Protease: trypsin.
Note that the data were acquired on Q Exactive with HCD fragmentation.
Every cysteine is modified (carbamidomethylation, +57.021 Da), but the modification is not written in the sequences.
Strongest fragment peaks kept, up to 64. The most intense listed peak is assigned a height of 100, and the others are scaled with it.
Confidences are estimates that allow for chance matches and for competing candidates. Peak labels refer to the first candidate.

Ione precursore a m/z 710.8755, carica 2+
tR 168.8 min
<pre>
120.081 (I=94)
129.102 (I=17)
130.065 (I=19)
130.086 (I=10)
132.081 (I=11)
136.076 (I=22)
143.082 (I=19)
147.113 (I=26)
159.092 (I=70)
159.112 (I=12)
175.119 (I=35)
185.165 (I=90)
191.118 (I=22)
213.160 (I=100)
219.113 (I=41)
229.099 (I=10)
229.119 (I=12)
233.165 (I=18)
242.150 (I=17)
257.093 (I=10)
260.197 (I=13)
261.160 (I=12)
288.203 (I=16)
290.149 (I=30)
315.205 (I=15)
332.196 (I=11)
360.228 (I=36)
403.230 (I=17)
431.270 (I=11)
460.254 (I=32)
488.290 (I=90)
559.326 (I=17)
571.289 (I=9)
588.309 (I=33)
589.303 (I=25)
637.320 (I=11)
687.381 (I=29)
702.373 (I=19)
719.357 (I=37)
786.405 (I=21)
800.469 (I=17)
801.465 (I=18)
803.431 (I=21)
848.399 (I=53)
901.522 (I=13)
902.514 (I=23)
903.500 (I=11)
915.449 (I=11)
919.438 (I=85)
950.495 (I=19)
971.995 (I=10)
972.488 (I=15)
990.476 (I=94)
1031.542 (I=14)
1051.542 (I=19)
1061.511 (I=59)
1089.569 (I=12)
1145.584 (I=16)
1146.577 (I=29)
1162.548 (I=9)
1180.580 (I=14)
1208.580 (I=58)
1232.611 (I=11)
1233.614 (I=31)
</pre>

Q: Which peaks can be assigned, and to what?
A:
- 147.113: y1
- 260.197: y2
- 488.290: y4
- 559.326: y5
- 719.357: y6
- 848.399: y7
- 919.438: y8
- 990.476: y9
- 1061.511: y10
- 1208.580: y11
- 213.160: b2
- 360.228: b3
- 431.270: b4
- 129.102: y1-H2O
- 130.086: y1-NH3
- 185.165: a2
- 143.082: int. AA
- 191.118: int. FA-CO
- 219.113: int. FA
- 229.099: int. PM
- 233.165: int. LF-CO
- 261.160: int. LF
- 290.149: int. FAA
- 332.196: int. LFA
- 120.081: F immonium

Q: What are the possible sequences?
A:
  VLFAAAECAPMIK (99%)

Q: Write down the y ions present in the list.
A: y1, y2, y4, y5, y6, y7, y8, y9, y10 and y11.